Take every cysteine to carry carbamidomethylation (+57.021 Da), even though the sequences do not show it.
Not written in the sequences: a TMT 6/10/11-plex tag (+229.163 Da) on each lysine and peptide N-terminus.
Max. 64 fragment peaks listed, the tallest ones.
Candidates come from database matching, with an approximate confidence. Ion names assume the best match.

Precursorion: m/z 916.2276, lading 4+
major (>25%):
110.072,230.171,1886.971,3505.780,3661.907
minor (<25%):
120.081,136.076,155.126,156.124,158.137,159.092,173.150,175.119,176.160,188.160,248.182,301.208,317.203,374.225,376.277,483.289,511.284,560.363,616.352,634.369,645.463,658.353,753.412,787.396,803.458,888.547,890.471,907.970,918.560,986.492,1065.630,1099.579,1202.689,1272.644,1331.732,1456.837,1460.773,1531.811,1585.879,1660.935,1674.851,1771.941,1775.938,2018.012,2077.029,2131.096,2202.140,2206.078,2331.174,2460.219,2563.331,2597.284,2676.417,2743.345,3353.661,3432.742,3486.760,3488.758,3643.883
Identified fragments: {"imm(H)": 110.072, "imm(F)": 120.081, "y1+": 175.119, "cleaved tag": 230.171, "b1+": 317.203, "b2+": 374.225, "a3+": 483.289, "b3+": 511.284, "y3+": 645.463, "b4+": 658.353, "b5+": 787.396, "y6+": 918.560, "b7+": 986.492, "y7+": 1065.630, "b8+": 1099.579, "y8+": 1202.689, "y9+": 1331.732, "b9+": 1456.837, "y10+": 1460.773, "y11+": 1531.811, "b10+": 1585.879, "b12+": 1771.941, "y13+": 1775.938, "b13+": 1886.971, "b14+": 2018.012, "y16+": 2077.029, "b15+": 2131.096, "b16+": 2202.140, "y17+": 2206.078, "b17+": 2331.174, "b18+": 2460.219, "y18+": 2563.331, "b19+": 2597.284, "y19+": 2676.417, "prec+": 3661.907}
Interpretation: SGHFEQAIKEGEDMIAEEHFGSEKIR
How sure: 99%
Mods: only the fixed ones
Error: -0.1 ppm
Intensity explained: 71%
Bond coverage: 20 of 25
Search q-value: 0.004
Precursor neutral mass: 3660.881 Da

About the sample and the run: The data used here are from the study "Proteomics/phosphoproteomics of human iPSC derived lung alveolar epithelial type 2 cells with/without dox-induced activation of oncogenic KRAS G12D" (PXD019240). The analysed material came from Homo sapiens. Recorded for this sample: strain: iPSC line with NKX2-1 GFP and SFTPC tdTomato reporters; material: iPSC-derived alveolar epithelial type 2 cells; genotype: doxycycline-inducible KRAS G12D in AAVS1; extract: whole proteome; tmt mix: doxycycline vs vehicle. For digestion, trypsin was used. Instrument | Q Exactive HF-X. Note that fragments of known charge are reported as if singly charged.